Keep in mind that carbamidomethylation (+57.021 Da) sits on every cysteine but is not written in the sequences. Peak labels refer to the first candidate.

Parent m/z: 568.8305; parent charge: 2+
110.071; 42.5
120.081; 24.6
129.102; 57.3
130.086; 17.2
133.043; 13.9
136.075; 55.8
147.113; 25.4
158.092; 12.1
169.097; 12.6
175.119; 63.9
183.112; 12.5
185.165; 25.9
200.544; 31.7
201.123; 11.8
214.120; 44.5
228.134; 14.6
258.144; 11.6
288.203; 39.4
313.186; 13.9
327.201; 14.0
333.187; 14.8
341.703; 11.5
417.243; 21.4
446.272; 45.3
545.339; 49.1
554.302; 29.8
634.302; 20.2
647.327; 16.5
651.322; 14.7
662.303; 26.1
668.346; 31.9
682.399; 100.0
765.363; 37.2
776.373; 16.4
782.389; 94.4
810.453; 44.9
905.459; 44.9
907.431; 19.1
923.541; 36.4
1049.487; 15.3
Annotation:
175.119,y1
333.187,y3
446.272,y4
545.339,y5
682.399,y6
341.703,y6²⁺
810.453,y7
923.541,y8
214.120,b2
327.201,b3
158.092,y1-NH3
110.071,imm. H
Candidates:
1. VNLQHVLGTR - high, 99%
Modified residues: none
Formula: C49H85N17O14
Error: +0.2 ppm
Share of listed intensity explained: 39%
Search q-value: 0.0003
Protein: Failed axon connections isoform X1 (409643, A0A7M7R726)
Protein's organism: Apis mellifera
Precursor neutral mass: 1135.646 Da
Order taken from the database: V1-N2, G8-T9

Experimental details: Derived from Apis mellifera. Peptides were produced with trypsin as the protease. Run on Q Exactive.